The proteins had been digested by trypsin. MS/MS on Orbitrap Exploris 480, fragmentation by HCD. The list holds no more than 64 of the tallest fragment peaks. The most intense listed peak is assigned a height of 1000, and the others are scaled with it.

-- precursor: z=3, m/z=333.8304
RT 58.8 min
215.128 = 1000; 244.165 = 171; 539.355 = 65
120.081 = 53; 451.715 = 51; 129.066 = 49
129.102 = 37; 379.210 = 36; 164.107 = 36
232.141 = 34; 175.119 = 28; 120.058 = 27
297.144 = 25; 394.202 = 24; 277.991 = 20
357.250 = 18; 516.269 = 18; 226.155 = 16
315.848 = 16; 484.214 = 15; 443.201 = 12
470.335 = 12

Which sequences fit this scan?
PDRDHFGR
Chance of being right: 99%

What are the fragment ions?
120.081 imm. F | 175.119 y1 | 232.141 y2 | 379.210 y3 | 394.202 y6²⁺ | 443.201 y7-NH3²⁺ | 451.715 y7²⁺ | 484.214 b4 | 516.269 y4

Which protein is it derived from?
Methylcrotonoyl-CoA carboxylase beta chain, mitochondrial (MCCC2, Q9HCC0), residues 186 to 193.

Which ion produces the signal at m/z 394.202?
The peak at m/z 394.202 is the ion y6²⁺, which here means the last 6 residues (RDHFGR), charge 2+.

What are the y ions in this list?
y1, y2, y3, y4, y6 and y7.